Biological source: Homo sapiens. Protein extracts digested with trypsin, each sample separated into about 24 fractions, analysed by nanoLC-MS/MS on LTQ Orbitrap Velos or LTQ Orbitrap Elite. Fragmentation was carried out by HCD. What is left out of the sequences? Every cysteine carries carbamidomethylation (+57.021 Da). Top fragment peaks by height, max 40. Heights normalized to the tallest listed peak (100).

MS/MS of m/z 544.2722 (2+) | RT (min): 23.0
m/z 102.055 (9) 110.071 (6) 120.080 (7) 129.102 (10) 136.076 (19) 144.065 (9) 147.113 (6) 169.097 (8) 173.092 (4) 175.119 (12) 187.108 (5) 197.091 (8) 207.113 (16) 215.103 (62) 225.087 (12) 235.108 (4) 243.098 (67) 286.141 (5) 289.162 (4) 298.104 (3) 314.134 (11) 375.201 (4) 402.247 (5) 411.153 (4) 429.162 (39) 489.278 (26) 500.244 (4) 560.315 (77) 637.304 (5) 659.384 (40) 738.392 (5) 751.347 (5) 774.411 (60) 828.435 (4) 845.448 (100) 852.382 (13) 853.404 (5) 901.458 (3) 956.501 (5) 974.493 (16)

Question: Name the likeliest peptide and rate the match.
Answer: [Acetyl]-AEADVASLNR, probability 99%

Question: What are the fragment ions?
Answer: y8 = 845.448, y5 = 560.315, b2 = 243.098, a2 = 215.103, y7 = 774.411, y6 = 659.384, b4 = 429.162, y4 = 489.278, y9 = 974.493, b2-H2O = 225.087, y1 = 175.119, b3 = 314.134, immonium E = 102.055, y3 = 402.247, a3 = 286.141, y2 = 289.162, b4-H2O = 411.153